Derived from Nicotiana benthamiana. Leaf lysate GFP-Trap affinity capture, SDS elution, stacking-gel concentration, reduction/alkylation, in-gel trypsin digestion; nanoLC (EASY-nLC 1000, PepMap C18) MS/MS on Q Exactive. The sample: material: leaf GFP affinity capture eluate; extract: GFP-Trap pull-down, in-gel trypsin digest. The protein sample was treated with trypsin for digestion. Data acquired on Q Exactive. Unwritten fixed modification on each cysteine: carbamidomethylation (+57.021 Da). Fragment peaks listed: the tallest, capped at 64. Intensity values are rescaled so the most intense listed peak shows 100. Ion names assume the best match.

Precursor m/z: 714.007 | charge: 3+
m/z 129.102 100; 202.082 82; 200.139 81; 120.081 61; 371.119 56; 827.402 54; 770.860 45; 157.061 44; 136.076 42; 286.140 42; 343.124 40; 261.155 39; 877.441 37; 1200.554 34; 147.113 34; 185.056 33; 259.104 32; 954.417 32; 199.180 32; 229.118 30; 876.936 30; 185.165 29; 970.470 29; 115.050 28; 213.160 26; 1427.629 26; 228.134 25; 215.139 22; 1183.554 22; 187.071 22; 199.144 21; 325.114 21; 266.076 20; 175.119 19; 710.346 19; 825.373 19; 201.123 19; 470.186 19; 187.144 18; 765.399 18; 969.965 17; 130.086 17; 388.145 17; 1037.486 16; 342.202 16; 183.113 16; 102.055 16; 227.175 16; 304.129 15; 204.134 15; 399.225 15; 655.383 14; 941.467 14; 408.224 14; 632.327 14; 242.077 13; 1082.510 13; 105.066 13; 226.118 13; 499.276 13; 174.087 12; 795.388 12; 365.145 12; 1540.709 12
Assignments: 147.11 y1 +K, 261.16 y2 +N, 408.22 y3 +F, 710.35 y6 +STN, 825.37 y7 +D, 954.42 y8 +E, 1082.51 y9 +K, 1183.55 y10 +T, 1427.63 y12 +DE, 1540.71 y13 +I, 770.86 y13++, 827.40 y14++ +I, 876.94 y15++ +V, 969.97 y17++ +GE, 202.08 b2 +SN, 259.10 b3 +G, 388.15 b4 +E, 129.10 y1-H2O, 130.09 y1-NH3, 185.06 b2-NH3, 242.08 b3-NH3, 371.12 b4-NH3, 470.19 b5-NH3, 174.09 a2, 185.17 internal VI-CO, 187.07 internal GE, 199.18 internal II-CO, 201.12 internal EV-CO, 213.16 internal VI, 227.18 internal II, 229.12 internal EV, 286.14 internal GEV, 342.20 internal EVI, 399.23 internal GEVI, 102.06 imm E, 120.08 imm F, 877.44 y15++ isotope, 970.47 y17++ isotope
Best match: SNGEVIIDETKEDSTNFNK
Match confidence: 99%
Modifications: none
Molecular formula: C89H142N24O37
Cleavages seen: 14 of 18
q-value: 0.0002
Neutral mass: 2138.999 Da
Order taken from the database: S1-N2, D8-E9, S14-N16